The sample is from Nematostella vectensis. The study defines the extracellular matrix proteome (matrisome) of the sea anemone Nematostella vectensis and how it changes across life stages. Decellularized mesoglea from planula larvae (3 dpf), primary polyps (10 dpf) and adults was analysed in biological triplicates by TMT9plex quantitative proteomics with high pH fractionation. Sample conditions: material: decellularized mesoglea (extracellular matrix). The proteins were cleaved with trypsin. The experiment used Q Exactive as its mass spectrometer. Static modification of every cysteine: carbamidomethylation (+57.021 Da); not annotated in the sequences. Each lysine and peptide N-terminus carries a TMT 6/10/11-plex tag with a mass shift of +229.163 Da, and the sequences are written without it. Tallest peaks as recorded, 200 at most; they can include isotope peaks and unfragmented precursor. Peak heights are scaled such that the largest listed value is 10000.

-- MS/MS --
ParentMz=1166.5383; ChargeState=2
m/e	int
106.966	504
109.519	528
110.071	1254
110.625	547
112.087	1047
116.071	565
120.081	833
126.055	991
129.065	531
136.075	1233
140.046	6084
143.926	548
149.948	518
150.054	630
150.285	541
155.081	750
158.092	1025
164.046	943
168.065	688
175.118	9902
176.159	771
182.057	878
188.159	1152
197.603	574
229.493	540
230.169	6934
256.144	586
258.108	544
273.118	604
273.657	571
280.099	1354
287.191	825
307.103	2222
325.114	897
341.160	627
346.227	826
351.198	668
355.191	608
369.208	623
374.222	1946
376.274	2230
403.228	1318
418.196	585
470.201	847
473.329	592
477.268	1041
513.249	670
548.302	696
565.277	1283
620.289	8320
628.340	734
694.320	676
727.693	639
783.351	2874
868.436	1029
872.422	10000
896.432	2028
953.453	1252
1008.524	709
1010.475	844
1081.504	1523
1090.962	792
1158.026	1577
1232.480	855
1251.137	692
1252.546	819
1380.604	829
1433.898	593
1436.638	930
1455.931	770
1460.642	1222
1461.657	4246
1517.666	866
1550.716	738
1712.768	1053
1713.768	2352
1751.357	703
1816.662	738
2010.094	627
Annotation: 175.12 -> y_1 | 403.23 -> y_3 | 872.42 -> y_7 | 1436.64 -> y_13 | 1712.77 -> y_15 | 287.19 -> b_1 | 374.22 -> b_2 | 620.29 -> b_4 | 783.35 -> b_5 | 896.43 -> b_6 | 953.45 -> b_7 | 1010.48 -> b_8 | 1081.50 -> b_9 | 1460.64 -> b_12 | 1517.67 -> b_13 | 158.09 -> y_1-NH3 | 273.12 -> y_2-NH3 | 346.23 -> a_2 | 477.27 -> a_3 | 868.44 -> a_6 | 1158.03 -> p-NH3++ | 129.07 -> internal-GA | 155.08 -> internal-GP | 341.16 -> internal-GPW | 470.20 -> internal-GPWE | 112.09 -> imm. R-NH3 | 136.08 -> imm. Y | 230.17 -> whole tag
Suggested sequence: GSMDYLGGATYDGPWELDR
Estimated probability: 99%
Molecular formula: C100[13C]4H151N24[15N]O34S
Mass error: -2.6 ppm
Bonds covered: 12 of 18
Protein's organism: Nematostella vectensis
Measured neutral mass: 2331.062 Da
Residues whose order the peaks leave open: M3-D4, T10-D12, P14-E16, L17-D18